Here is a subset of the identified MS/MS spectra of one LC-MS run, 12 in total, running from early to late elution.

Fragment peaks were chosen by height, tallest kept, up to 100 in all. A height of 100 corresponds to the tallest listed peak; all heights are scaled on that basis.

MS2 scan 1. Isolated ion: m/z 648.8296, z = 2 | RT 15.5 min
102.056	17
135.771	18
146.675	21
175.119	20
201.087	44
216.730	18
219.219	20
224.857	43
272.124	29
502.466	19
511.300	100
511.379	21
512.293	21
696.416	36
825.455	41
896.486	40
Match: EAAEAEGKPAPAR
Certainty: 0.99
Could also be: none found
Modified residues: none
Matched intensity: 64%
Source protein: Transcription termination/antitermination protein NusG (nusG, A0ABY6IDK1)
Interpreted peaks:
| m/z | ion |
|---|---|
| 511.300 | y5 |
| 201.087 | b2 |
| 825.455 | y8 |
| 896.486 | y9 |
| 696.416 | y7 |
| 272.124 | b3 |
| 175.119 | y1 |
| 102.056 | a1 |

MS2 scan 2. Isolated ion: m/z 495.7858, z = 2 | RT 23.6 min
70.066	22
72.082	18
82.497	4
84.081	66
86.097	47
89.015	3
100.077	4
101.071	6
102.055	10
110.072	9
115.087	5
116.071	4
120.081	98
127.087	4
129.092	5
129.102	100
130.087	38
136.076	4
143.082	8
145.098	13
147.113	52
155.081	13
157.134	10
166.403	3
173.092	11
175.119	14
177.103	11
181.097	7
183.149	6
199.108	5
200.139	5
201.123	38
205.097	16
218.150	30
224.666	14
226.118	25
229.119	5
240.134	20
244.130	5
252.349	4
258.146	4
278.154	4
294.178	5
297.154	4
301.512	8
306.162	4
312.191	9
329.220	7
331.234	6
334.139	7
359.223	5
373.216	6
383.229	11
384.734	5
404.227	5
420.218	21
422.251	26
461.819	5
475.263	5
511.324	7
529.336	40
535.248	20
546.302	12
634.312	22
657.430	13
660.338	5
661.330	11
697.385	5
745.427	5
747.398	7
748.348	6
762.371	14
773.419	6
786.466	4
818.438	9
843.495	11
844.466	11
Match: FGEKPTLAK
Certainty: 0.99
Could also be: none found
Modified residues: none
Matched intensity: 67%
Source protein: Peptidyl-prolyl cis-trans isomerase (OGH68_06850, A0ABY6I2K7)
Interpreted peaks:
| m/z | ion |
|---|---|
| 129.102 | y1-H2O |
| 120.081 | Imm-F |
| 84.081 | Imm-K-NH3 |
| 147.113 | y1 |
| 86.097 | Imm-L/I |
| 529.336 | y5 |
| 201.123 | y2-NH3 |
| 130.087 | y1-NH3 |
| 218.150 | y2 |
| 422.251 | y8²⁺ |
| 70.066 | Imm-P |
| 240.134 | EK-H2O internal |
| 205.097 | b2 |
| 657.430 | y6 |
| 383.229 | PTLA internal |
| 177.103 | a2 |
| 844.466 | b8 |
| 843.495 | y8 |
| 102.055 | Imm-E |
| 312.191 | PTL internal |
| 334.139 | b3 |
| 329.220 | y6²⁺ |
| 181.097 | PT-H2O internal |
| 511.324 | y5-H2O |
| 331.234 | y3 |
| 773.419 | b7 |
| 200.139 | y2-H2O |
| 745.427 | a7 |
| 660.338 | b6 |
| 384.734 | y7-H2O²⁺ |
| 199.108 | PT internal |
| 786.466 | y7 |
| 258.146 | EK internal |

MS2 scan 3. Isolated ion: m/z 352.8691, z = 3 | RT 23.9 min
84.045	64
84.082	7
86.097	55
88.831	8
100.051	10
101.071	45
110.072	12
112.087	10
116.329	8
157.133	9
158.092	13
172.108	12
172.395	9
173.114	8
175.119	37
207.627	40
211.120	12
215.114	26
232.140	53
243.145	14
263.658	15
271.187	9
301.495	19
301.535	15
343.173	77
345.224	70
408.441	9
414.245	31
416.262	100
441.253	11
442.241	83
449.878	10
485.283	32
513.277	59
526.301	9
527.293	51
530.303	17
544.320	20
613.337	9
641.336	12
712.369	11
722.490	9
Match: ARDVAQALGR
Certainty: 0.99
Could also be: none found
Modified residues: none
Matched intensity: 78%
Source protein: Prephenate dehydrogenase (OGH68_01265, A0ABY6HZU7)
Interpreted peaks:
| m/z | ion |
|---|---|
| 416.262 | y4 |
| 442.241 | b4 |
| 343.173 | b3 |
| 345.224 | y3 |
| 84.045 | Imm-Q-NH3 |
| 513.277 | b5 |
| 86.097 | Imm-L/I |
| 232.140 | y2 |
| 527.293 | y5-NH3 |
| 101.071 | Imm-Q |
| 175.119 | y1 |
| 485.283 | a5 |
| 414.245 | a4 |
| 215.114 | y2-NH3 |
| 544.320 | y5 |
| 158.092 | y1-NH3 |
| 211.120 | b2-NH3 |
| 641.336 | b6 |
| 712.369 | b7 |
| 112.087 | Imm-R-NH3 |
| 613.337 | a6 |
| 173.114 | y3²⁺ |

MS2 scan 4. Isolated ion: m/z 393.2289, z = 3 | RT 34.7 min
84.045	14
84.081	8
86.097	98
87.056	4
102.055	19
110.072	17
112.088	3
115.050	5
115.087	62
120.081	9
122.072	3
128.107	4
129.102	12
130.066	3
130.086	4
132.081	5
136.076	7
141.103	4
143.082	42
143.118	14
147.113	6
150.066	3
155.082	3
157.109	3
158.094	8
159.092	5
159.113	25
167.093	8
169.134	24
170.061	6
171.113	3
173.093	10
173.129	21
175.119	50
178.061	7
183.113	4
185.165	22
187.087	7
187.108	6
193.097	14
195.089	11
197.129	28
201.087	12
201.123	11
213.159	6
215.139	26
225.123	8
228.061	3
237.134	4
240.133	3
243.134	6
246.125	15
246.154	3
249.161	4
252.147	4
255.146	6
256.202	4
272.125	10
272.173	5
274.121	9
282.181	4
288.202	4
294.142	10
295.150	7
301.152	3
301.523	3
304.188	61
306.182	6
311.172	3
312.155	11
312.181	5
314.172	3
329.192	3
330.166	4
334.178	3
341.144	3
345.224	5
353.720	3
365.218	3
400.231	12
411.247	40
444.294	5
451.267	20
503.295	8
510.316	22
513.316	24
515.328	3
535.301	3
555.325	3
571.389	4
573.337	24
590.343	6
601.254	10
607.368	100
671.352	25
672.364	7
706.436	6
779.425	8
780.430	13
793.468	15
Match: AAELSVPVVHR
Certainty: 0.99
Could also be: none found
Modified residues: none
Matched intensity: 63%
Interpreted peaks:
| m/z | ion |
|---|---|
| 607.368 | y5 |
| 86.097 | Imm-L/I |
| 115.087 | a2 |
| 304.188 | y5²⁺ |
| 175.119 | y1 |
| 143.082 | b2 |
| 411.247 | y3 |
| 197.129 | VP internal |
| 215.139 | EL-CO internal |
| 159.113 | SV-CO internal |
| 169.134 | VP-CO internal |
| 510.316 | y4 |
| 173.129 | LS-CO internal |
| 102.055 | Imm-E |
| 110.072 | Imm-H |
| 793.468 | y7 |
| 84.045 | Imm-E-H2O |
| 201.087 | AE internal |
| 312.155 | ELS-H2O internal |
| 201.123 | LS internal |
| 272.125 | b3 |
| 173.093 | AE-CO internal |
| 225.123 | EL-H2O internal |
| 158.094 | y1-NH3 |
| 295.150 | y2-NH3 |
| 590.343 | y5-NH3 |
| 187.108 | SV internal |
| 706.436 | y6 |
| 243.134 | EL internal |
| 312.181 | y2 |
| 330.166 | ELS internal |
| 237.134 | VH internal |
| 183.113 | LS-H2O internal |
| 314.172 | AEL internal |
| 157.109 | y1-H2O |
| 112.088 | Imm-R-NH3 |
| 353.720 | y6²⁺ |

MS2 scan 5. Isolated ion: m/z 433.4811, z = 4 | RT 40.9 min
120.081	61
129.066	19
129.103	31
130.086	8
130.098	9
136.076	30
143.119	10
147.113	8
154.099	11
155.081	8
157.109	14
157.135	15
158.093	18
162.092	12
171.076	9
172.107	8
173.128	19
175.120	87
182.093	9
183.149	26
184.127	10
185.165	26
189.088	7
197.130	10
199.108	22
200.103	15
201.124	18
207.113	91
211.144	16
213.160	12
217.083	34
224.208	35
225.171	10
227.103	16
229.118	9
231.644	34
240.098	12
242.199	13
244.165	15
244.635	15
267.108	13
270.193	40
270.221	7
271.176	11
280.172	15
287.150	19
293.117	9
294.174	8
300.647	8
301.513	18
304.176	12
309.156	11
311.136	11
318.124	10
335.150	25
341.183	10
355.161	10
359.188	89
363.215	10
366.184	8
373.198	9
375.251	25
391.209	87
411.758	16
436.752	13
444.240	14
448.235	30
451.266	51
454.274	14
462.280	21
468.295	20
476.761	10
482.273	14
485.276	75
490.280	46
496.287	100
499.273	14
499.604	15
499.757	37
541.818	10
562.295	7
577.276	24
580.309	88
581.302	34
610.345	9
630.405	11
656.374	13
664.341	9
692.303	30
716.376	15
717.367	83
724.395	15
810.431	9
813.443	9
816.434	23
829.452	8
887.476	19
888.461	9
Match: SFRVPEQAVHEYLR
Certainty: 0.99
Could also be: none found
Modified residues: none
Matched intensity: 50%
Source protein: Helix-turn-helix domain-containing protein (OGH68_20745, A0ABY6IBR2)
Interpreted peaks:
| m/z | ion |
|---|---|
| 207.113 | a2 |
| 359.188 | y5²⁺ |
| 580.309 | y4 |
| 175.120 | y1 |
| 391.209 | b3 |
| 717.367 | y5 |
| 120.081 | Imm-F |
| 451.266 | y3 |
| 490.280 | b4 |
| 270.193 | y2-H2O |
| 499.757 | y8-NH3²⁺ |
| 136.076 | Imm-Y |
| 816.434 | y6 |
| 199.108 | PE-CO internal |
| 462.280 | a4 |
| 887.476 | y7 |
| 158.093 | y1-NH3 |
| 227.103 | PE internal |
| 716.376 | b6 |
| 499.604 | y12³⁺ |
| 200.103 | QA internal |
| 482.273 | RVPE internal |
| 444.240 | y7²⁺ |
| 157.109 | y1-H2O |
| 267.108 | HE internal |
| 304.176 | FR internal |
| 271.176 | y2-NH3 |
| 355.161 | PEQ internal |
| 363.215 | a3 |
| 197.130 | VP internal |
| 813.443 | y13-H2O²⁺ |
| 373.198 | b3-H2O |
| 172.107 | QA-CO internal |
| 294.174 | b5²⁺ |
| 562.295 | y4-H2O |

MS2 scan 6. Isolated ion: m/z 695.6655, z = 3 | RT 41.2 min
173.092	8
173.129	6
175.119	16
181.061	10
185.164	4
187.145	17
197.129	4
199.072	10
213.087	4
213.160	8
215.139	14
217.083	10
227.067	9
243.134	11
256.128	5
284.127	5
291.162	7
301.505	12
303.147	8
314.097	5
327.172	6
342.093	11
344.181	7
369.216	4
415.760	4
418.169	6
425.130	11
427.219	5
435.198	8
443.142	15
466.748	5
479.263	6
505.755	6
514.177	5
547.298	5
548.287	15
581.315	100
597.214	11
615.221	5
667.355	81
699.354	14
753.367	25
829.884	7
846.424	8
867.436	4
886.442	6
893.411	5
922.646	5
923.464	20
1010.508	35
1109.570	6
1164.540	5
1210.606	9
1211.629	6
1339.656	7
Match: EDDTATIETVSGLGDPATHR
Certainty: 0.90
Could also be: none found
Modified residues: none
Matched intensity: 55%
Interpreted peaks:
| m/z | ion |
|---|---|
| 581.315 | y5 |
| 1010.508 | y10 |
| 753.367 | y7 |
| 923.464 | y9 |
| 187.145 | TI-CO internal |
| 175.119 | y1 |
| 443.142 | b4-H2O |
| 215.139 | TI internal |
| 243.134 | IE internal |
| 342.093 | b3-H2O |
| 217.083 | a2 |
| 1210.606 | y12 |
| 227.067 | b2-H2O |
| 173.092 | TA internal |
| 344.181 | TIE internal |
| 1339.656 | y13 |
| 291.162 | y5²⁺ |
| 1109.570 | y11 |
| 505.755 | y10²⁺ |
| 514.177 | b5-H2O |
| 284.127 | DPA internal |
| 615.221 | b6-H2O |
| 197.129 | TI-H2O internal |
| 213.087 | DP internal |

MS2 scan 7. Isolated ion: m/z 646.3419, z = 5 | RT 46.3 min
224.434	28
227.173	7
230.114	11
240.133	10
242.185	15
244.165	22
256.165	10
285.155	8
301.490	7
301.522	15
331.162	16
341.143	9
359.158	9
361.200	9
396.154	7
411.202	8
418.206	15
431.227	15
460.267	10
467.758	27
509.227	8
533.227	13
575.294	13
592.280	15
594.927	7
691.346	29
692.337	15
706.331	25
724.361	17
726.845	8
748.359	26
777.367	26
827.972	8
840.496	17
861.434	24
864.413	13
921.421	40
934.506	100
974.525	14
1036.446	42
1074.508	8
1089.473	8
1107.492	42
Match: GQVIIKPGSVTPHTEFEAQAYILSKDEGGR
Certainty: 0.90
Could also be: none found
Modified residues: none
Matched intensity: 18%
Source protein: Elongation factor Tu (tuf, A0ABY6ICY7)
Interpreted peaks:
| m/z | ion |
|---|---|
| 748.359 | y7 |
| 861.434 | y8 |
| 331.162 | y6²⁺ |
| 431.227 | y8²⁺ |
| 418.206 | y4 |
| 974.525 | y9 |
| 533.227 | y5 |
| 1074.508 | y19²⁺ |
| 285.155 | b3 |
Probably co-isolated: ALADGSAMDVWR, charge 2, m/z 646.31; its peaks: b3 256.165, y2 361.200, y3 460.267, y4 575.294, y5 706.331, y6 777.367, y8 921.421, y9 1036.446, y10 1107.492

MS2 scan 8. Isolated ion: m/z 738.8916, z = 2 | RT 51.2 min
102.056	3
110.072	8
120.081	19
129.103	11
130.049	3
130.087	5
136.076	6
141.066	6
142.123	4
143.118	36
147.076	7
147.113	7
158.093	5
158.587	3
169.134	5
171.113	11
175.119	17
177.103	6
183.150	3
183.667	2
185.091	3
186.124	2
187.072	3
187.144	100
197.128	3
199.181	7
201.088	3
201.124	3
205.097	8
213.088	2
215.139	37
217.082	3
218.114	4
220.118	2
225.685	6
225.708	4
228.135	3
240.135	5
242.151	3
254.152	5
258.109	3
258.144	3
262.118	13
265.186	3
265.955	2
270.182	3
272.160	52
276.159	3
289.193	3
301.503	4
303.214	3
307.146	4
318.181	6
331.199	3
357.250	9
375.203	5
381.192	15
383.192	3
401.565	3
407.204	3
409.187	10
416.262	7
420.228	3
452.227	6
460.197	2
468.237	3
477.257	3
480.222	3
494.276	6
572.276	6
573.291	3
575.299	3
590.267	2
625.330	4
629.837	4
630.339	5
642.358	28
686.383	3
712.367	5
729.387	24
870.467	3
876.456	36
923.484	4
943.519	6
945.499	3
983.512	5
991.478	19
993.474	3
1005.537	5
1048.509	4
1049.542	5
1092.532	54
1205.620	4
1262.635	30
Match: TIGITDFSPEQIR
Certainty: 0.99
Could also be: none found
Modified residues: none
Matched intensity: 62%
Source protein: NAD-dependent epimerase/dehydratase family protein (OGH68_20755, A0ABY6ICS0)
Interpreted peaks:
| m/z | ion |
|---|---|
| 187.144 | a2 |
| 1092.532 | y9 |
| 272.160 | b3 |
| 215.139 | b2 |
| 143.118 | IG-CO internal |
| 876.456 | y7 |
| 1262.635 | y11 |
| 642.358 | y5 |
| 729.387 | y6 |
| 991.478 | y8 |
| 120.081 | Imm-F |
| 175.119 | y1 |
| 171.113 | IG internal |
| 416.262 | y3 |
| 254.152 | b3-H2O |
| 712.367 | y6-NH3 |
| 158.093 | y1-NH3 |
| 1205.620 | y10 |
| 625.330 | y5-NH3 |
| 197.128 | b2-H2O |
| 185.091 | SP internal |
| 242.151 | QI internal |
| 217.082 | TD internal |
| 102.056 | Imm-E |
| 258.109 | EQ internal |

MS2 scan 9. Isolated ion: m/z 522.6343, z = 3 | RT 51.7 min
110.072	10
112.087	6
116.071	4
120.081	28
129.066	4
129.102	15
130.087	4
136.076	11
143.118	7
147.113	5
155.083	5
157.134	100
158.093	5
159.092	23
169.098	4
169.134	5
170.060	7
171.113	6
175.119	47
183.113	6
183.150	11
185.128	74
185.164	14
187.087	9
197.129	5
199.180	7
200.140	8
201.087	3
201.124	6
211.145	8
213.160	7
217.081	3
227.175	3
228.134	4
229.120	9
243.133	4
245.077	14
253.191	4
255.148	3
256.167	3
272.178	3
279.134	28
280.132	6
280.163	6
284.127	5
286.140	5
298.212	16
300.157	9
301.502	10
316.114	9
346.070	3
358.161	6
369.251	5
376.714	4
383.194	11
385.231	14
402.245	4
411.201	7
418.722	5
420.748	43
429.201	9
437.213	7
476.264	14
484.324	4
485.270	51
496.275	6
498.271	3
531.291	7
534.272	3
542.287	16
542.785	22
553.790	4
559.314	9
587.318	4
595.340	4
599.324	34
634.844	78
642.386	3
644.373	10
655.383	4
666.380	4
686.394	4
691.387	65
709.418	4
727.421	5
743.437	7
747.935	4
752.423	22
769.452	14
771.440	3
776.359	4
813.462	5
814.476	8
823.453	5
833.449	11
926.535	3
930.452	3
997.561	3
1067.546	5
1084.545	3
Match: ALIALDEAPLPMRR
Certainty: 0.99
Could also be: none found
Modified residues: none
Matched intensity: 66%
Interpreted peaks:
| m/z | ion |
|---|---|
| 157.134 | a2 |
| 634.844 | y11²⁺ |
| 185.128 | b2 |
| 691.387 | y12²⁺ |
| 485.270 | y8²⁺ |
| 175.119 | y1 |
| 420.748 | y7²⁺ |
| 599.324 | y10²⁺ |
| 542.785 | y9²⁺ |
| 752.423 | y6-NH3 |
| 298.212 | b3 |
| 542.287 | y4-NH3 |
| 385.231 | y6²⁺ |
| 476.264 | y8-H2O²⁺ |
| 769.452 | y6 |
| 245.077 | DE internal |
| 183.150 | PL-CO internal |
| 316.114 | DEA internal |
| 559.314 | y4 |
| 229.120 | LD internal |
| 300.157 | ALD internal |
| 429.201 | ALDE internal |
| 211.145 | PL internal |
| 199.180 | LI-CO internal |
| 201.124 | LD-CO internal |
| 112.087 | Imm-R-NH3 |
| 280.163 | y4²⁺ |
| 358.161 | LDE internal |
| 369.251 | b4 |
| 1067.546 | y9-NH3 |
| 158.093 | y1-NH3 |
| 823.453 | y7-NH3 |
| 595.340 | PLPMR internal |
| 169.098 | AP internal |
| 747.935 | y13²⁺ |
| 376.714 | y6-NH3²⁺ |
| 1084.545 | y9 |
| 227.175 | LI internal |
| 201.087 | EA internal |
| 534.272 | y9-NH3²⁺ |
| 217.081 | DE-CO internal |

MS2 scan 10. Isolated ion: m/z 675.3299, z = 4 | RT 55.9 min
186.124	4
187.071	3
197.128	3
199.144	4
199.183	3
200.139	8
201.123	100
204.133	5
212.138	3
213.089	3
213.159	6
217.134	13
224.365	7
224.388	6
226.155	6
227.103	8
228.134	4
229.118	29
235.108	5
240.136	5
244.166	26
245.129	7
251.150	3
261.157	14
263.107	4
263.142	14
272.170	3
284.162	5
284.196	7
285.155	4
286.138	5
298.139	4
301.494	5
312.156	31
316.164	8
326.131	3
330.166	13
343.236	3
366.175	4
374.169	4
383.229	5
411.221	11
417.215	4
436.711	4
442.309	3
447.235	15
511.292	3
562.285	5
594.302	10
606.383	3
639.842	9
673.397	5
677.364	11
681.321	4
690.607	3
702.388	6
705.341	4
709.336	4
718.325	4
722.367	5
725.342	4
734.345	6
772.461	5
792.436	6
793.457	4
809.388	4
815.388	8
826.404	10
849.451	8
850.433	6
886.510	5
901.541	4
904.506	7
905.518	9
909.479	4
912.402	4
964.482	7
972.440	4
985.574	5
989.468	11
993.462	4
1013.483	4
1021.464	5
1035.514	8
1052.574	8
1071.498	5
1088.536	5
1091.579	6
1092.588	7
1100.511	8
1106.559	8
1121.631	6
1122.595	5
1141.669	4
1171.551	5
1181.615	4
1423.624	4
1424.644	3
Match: DLTVVEGPVDHLDHASYQQFWGGK
Certainty: 0.99
Could also be: none found
Modified residues: none
Matched intensity: 39%
Source protein: Menaquinone biosynthesis decarboxylase (OGH68_21035, A0ABY6IAH6)
Interpreted peaks:
| m/z | ion |
|---|---|
| 201.123 | a2 |
| 312.156 | b3-H2O |
| 229.118 | b2 |
| 447.235 | y4 |
| 261.157 | y3 |
| 330.166 | b3 |
| 411.221 | b4-H2O |
| 594.302 | y5 |
| 1100.511 | y9 |
| 850.433 | y7 |
| 204.133 | y2 |
| 1021.464 | y18²⁺ |
| 722.367 | y6 |
| 1171.551 | y10 |
| 286.138 | VEG internal |
| 1013.483 | y8 |
| 705.341 | y6-NH3 |
| 681.321 | y18³⁺ |
| 1423.624 | y12 |
| 186.124 | y2-H2O |
| 366.175 | DHL internal |

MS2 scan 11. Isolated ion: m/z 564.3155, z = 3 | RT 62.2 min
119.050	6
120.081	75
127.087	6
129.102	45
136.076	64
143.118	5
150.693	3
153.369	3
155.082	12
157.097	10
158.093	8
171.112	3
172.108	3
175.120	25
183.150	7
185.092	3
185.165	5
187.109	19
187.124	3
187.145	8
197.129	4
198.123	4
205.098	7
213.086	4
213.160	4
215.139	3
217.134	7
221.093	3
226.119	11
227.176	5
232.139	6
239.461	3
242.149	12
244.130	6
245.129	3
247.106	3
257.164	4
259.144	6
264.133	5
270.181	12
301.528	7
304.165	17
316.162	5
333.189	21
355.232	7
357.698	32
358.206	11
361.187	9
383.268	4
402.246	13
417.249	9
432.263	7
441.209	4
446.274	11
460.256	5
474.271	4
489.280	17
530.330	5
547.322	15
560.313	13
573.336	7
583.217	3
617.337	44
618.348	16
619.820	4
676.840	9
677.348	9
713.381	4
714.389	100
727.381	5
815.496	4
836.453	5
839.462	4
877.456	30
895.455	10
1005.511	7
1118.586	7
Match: GVFGVLLQYPGASGAVR
Certainty: 0.99
Could also be: none found
Modified residues: none
Matched intensity: 73%
Source protein: Glycine dehydrogenase (decarboxylating) (gcvP, A0ABY6I1X6)
Interpreted peaks:
| m/z | ion |
|---|---|
| 714.389 | y8 |
| 120.081 | Imm-F |
| 136.076 | Imm-Y |
| 129.102 | a2 |
| 617.337 | y7 |
| 357.698 | y8²⁺ |
| 877.456 | y9 |
| 175.120 | y1 |
| 333.189 | a4 |
| 489.280 | y5 |
| 304.165 | b3 |
| 560.313 | y6 |
| 402.246 | y4 |
| 155.082 | PG internal |
| 242.149 | LQ internal |
| 270.181 | GVL internal |
| 226.119 | PGA internal |
| 157.097 | b2 |
| 361.187 | b4 |
| 417.249 | FGVL internal |
| 158.093 | y1-NH3 |
| 355.232 | LLQ internal |
| 573.336 | b6 |
| 205.098 | FG internal |
| 432.263 | a5 |
| 1005.511 | y10 |
| 1118.586 | y11 |
| 127.087 | PG-CO internal |
| 227.176 | LL internal |
| 185.165 | VL-CO internal |
| 460.256 | b5 |
| 143.118 | AV-CO internal |
| 383.268 | GVLL internal |
| 213.160 | VL internal |
| 257.164 | y2-NH3 |
| 441.209 | PGASGA internal |
| 171.112 | AV internal |

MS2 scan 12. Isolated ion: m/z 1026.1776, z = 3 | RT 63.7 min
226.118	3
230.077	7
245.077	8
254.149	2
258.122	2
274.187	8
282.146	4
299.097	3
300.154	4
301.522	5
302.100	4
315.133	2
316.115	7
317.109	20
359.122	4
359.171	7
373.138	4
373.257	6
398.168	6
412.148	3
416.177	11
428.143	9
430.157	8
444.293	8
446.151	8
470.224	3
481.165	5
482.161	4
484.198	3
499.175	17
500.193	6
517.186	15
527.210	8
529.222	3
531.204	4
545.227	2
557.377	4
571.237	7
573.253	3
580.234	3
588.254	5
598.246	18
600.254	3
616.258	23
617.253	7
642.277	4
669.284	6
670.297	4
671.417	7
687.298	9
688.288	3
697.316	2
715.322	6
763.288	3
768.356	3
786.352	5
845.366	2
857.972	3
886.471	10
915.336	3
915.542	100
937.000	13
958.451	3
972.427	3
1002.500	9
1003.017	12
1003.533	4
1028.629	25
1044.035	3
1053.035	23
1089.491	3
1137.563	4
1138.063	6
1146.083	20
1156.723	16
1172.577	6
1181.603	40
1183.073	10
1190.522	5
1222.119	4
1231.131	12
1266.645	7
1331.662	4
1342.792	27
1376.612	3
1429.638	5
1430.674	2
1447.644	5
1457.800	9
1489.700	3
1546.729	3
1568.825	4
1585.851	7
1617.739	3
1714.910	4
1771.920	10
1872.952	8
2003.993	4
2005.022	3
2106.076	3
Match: VSGGDEAVAWTMTGEQDGEKLPFNLAVVR
Certainty: 0.99
Could also be: none found
Modified residues: none
Matched intensity: 72%
Interpreted peaks:
| m/z | ion |
|---|---|
| 915.542 | y8 |
| 1181.603 | y21²⁺ |
| 1342.792 | y12 |
| 1028.629 | y9 |
| 616.258 | b7 |
| 1053.035 | y19²⁺ |
| 1146.083 | y20²⁺ |
| 317.109 | SGGD internal |
| 598.246 | b7-H2O |
| 1156.723 | y10 |
| 937.000 | y17²⁺ |
| 1231.131 | y22²⁺ |
| 416.177 | b5 |
| 886.471 | y16²⁺ |
| 1771.920 | y16 |
| 1457.800 | y13 |
| 1002.500 | y18²⁺ |
| 430.157 | GEQD internal |
| 1872.952 | y17 |
| 245.077 | DE internal |
| 444.293 | y4 |
| 527.210 | b6-H2O |
| 274.187 | y2 |
| 316.115 | DEA internal |
| 230.077 | GGD internal |
| 1266.645 | y23²⁺ |
| 671.417 | y6 |
| 1585.851 | y14 |
| 359.171 | AWT internal |
| 1138.063 | y20-NH3²⁺+i |
| 398.168 | b5-H2O |
| 715.322 | b8 |
| 373.257 | y3 |
| 1172.577 | y21-H2O²⁺ |
| 786.352 | b9 |
| 1714.910 | y15 |
| 300.154 | EAV internal |
| 282.146 | EAV-H2O internal |
| 557.377 | y5 |
| 2003.993 | y18 |
| 373.138 | EQD internal |
| 1222.119 | y22-H2O²⁺ |
| 359.122 | GGDE internal |
| 1568.825 | y14-NH3 |
| 302.100 | GDE internal |
| 1137.563 | y20-NH3²⁺ |
| 1044.035 | y19-H2O²⁺ |
| 226.118 | b3-H2O |
| 768.356 | b9-H2O |
| 972.427 | b10 |
| 857.972 | y15²⁺ |
| 545.227 | b6 |
| 697.316 | b8-H2O |
| 258.122 | AW internal |

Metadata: The biological source of the sample is Streptomyces peucetius subsp. caesius. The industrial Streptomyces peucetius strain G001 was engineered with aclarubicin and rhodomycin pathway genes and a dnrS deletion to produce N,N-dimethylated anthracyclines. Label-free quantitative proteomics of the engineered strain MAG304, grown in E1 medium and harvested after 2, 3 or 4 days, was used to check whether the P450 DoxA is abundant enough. The digest was prepared with trypsin. Fragment spectra were generated by HCD and measured on Q Exactive HF.